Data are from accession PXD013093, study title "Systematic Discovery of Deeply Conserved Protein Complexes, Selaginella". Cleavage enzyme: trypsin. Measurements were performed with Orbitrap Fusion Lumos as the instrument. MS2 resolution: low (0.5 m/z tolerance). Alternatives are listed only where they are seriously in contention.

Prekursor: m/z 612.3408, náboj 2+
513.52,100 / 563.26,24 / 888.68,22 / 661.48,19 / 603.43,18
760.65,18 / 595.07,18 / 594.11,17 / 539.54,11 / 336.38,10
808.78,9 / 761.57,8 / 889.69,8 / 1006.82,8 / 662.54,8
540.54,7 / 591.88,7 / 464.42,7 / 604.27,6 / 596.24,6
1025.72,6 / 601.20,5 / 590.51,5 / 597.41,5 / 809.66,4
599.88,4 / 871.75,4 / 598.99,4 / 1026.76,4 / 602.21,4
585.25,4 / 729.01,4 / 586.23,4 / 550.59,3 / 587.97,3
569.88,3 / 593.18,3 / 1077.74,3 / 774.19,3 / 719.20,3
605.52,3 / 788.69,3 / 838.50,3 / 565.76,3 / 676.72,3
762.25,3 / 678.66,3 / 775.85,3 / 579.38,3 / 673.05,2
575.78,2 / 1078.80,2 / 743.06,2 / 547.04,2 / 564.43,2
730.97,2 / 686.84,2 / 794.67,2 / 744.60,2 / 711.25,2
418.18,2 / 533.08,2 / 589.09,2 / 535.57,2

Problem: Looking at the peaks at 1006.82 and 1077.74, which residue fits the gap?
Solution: Difference 70.92, in line with alanine (A) (residue mass 71.04).

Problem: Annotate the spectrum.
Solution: y7 (661.48), y8 +V (760.65), y9 +Q (888.68), y10 +H (1025.72), y10++ (513.52), y11++ +V (563.26), b3 +VVH (336.38), b4 +Q (464.42), b10 (1006.82), b11 +A (1077.74), b11++ (539.54), b8-H2O (788.69), a5 (535.57), y7 isotope (662.54), y8 isotope (761.57), y9 isotope (889.69), y10 isotope (1026.76), b11 isotope (1078.80)

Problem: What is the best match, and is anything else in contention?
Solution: VVHQVGSVAEAK [99%]

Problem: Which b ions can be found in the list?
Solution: b3, b4, b10 and b11.

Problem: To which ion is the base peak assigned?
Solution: mz=513.52; ion=y10++; description=the last 10 residues (HQVGSVAEAK), charge 2+

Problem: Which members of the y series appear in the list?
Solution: y7, y8, y9, y10 and y11.

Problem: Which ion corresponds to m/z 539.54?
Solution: The identity of the m/z 539.54 peak is b11++: the first 11 residues (VVHQVGSVAEA), charge 2+.